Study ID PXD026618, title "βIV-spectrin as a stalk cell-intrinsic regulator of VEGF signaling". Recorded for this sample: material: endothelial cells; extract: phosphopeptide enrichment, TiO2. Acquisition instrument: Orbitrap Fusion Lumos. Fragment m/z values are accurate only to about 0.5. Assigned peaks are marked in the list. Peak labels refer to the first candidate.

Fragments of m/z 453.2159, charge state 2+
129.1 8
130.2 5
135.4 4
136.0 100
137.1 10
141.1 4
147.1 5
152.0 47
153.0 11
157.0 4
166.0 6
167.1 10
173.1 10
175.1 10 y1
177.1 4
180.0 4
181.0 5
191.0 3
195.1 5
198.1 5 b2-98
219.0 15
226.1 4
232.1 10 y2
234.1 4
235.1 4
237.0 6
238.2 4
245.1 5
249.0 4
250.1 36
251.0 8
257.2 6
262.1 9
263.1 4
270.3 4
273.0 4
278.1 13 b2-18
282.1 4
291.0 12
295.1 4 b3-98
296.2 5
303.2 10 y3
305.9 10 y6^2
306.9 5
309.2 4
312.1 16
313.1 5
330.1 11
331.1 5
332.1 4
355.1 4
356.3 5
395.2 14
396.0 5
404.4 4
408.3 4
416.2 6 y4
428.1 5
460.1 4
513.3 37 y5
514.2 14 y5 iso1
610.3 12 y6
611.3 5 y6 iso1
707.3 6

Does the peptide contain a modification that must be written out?
Yes, the following: phosphorylation on S2.

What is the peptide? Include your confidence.
QS(+79.97)PPLAGR
ID confidence: firm

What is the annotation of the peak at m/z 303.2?
m/z 303.2 is assigned as y3, that is, the last 3 residues (AGR), charge 1+.

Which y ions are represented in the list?
y1, y2, y3, y4, y5 and y6.

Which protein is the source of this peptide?
Palmitoyltransferase ZDHHC5 (Zdhhc5, Q8VDZ4), residues 553 to 560.